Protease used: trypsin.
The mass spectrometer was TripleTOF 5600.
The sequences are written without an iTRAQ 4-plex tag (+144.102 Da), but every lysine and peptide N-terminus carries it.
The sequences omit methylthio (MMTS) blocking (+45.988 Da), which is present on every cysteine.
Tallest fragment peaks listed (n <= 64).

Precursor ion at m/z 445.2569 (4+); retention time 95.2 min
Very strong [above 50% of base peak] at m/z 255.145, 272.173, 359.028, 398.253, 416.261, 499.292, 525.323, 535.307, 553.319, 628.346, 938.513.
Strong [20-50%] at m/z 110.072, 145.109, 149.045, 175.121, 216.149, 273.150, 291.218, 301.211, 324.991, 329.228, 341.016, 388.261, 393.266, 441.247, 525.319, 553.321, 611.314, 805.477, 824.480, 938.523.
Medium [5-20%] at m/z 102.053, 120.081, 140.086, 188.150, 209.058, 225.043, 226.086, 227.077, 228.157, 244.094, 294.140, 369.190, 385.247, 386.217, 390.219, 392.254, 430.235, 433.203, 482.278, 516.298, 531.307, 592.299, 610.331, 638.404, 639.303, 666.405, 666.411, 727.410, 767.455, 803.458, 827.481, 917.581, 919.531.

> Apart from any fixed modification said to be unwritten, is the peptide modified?
No, nothing to report.

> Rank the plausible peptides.
ALSHITGGGLVENLPR
Estimated confidence: confident
Could also be: none in contention

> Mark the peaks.
255.145 → y2-NH3+
416.261 → b3+
628.346 → y5+
398.253 → b3-H2O+
525.323 → a4+
535.307 → b4-H2O+
499.292 → y4+
938.513 → b9+
272.173 → y2+
329.228 → b2+
553.321 → b4+
110.072 → imm H
388.261 → a3+
175.121 → y1+
441.247 → b8++
611.314 → y5-NH3+
216.149 → b1+
824.480 → b7+
145.109 → cleaved tag
482.278 → y4-NH3+
666.405 → b5+
244.094 → EN internal
610.331 → y5-H2O+
767.455 → b6+
188.150 → a1+
727.410 → y6+

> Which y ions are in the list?
y1, y2, y4, y5 and y6.

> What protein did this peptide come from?
Phosphoribosylformylglycinamidine cyclo-ligase (purM, A0A2W1JZN4), residues 243 to 258.